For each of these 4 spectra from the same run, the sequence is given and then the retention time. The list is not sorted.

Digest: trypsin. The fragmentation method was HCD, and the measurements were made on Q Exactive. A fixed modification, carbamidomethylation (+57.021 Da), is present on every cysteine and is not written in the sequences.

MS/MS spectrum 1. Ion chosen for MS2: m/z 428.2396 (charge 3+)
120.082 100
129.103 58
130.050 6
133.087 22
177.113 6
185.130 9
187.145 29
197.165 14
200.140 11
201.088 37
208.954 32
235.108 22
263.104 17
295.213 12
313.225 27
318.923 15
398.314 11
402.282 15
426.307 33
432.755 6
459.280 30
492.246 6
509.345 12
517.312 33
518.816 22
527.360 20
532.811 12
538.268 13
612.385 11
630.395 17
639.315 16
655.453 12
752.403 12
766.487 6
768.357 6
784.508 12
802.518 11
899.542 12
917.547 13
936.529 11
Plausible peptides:
  KALLTKFDFEA	secure
Peak identities:
immonium F: 120.082
int AL: 185.130
b2: 200.140
y2-18: 201.088
int FD-28: 235.108
int FD: 263.104
b3-18: 295.213
b3: 313.225
a4: 398.314
b4: 426.307
b8^2: 459.280
int TKFD: 492.246
b5-18: 509.345
b5: 527.360
b9^2: 532.811
int KFDF: 538.268
b6: 655.453
b7-18: 784.508
b7: 802.518
b8-18: 899.542
b8: 917.547
Eluted at 61.1 min

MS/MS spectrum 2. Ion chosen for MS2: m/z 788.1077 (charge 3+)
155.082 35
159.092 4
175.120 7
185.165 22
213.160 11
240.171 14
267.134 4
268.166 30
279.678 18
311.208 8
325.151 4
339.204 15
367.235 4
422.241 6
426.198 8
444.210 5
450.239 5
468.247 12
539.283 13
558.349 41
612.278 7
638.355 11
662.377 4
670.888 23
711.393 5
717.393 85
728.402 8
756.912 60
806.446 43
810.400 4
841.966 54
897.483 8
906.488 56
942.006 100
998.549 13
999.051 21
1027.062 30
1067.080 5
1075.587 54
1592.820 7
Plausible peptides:
  VLPGIAEAVGDQVEVVLDGGIRR	secure
Peak identities:
int PG: 155.082
y1: 175.120
a2: 185.165
b2: 213.160
int LPG: 268.166
y5^2: 279.678
int PGIA: 339.204
b4: 367.235
int PGIAE: 468.247
int PGIAEA: 539.283
y5: 558.349
y12^2: 670.888
y21^3: 717.393
y13^2: 728.402
y14^2: 756.912
y15^2: 806.446
y16^2: 841.966
y17-18^2: 897.483
y17^2: 906.488
y18^2: 942.006
y19^2: 998.549
y19^2 13C: 999.051
y20^2: 1027.062
y21-17^2: 1067.080
y21^2: 1075.587
Eluted at 80.8 min

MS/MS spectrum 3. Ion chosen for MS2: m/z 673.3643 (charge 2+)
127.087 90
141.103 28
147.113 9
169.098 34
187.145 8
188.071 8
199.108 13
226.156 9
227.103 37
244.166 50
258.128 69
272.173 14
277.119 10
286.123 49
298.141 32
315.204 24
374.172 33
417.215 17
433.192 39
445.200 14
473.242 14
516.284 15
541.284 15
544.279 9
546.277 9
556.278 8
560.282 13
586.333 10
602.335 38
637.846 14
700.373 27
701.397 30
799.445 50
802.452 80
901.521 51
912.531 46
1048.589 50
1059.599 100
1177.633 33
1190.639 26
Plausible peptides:
  APEFVTVGMVAPK	secure
Peak identities:
a2: 141.103
y1: 147.113
b2: 169.098
int PE-28: 199.108
y2-18: 226.156
int PE: 227.103
y2: 244.166
int EF: 277.119
b3: 298.141
y3: 315.204
int PEF: 374.172
int PEFV: 473.242
y10-17^2: 516.284
b5: 544.279
y6: 602.335
y12^2: 637.846
y7: 701.397
y8: 802.452
y9: 901.521
y10: 1048.589
y11: 1177.633
Eluted at 58.9 min

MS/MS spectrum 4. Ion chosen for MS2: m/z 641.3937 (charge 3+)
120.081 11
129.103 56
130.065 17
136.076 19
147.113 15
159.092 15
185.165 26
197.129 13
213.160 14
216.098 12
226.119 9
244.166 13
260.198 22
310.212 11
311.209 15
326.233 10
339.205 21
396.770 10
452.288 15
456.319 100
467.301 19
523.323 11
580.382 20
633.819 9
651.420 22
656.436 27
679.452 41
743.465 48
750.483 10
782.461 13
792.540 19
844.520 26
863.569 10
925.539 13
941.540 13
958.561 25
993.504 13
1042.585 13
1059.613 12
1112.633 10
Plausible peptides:
  IVKPAGILATNTSSIPVIK	secure
Peak identities:
y1-18: 129.103
y1: 147.113
a2: 185.165
int PV: 197.129
b2: 213.160
int TN: 216.098
int PAG: 226.119
y2: 260.198
int IPV: 310.212
int PAGI: 339.205
b8^2: 396.770
int PAGIL: 452.288
y4: 456.319
int PAGILA: 523.323
y6: 656.436
b7: 679.452
y7: 743.465
b16^2: 782.461
b8: 792.540
y8: 844.520
b9: 863.569
y9-17: 941.540
y9: 958.561
y10-17: 1042.585
y10: 1059.613
y11-18: 1112.633
Eluted at 61.7 min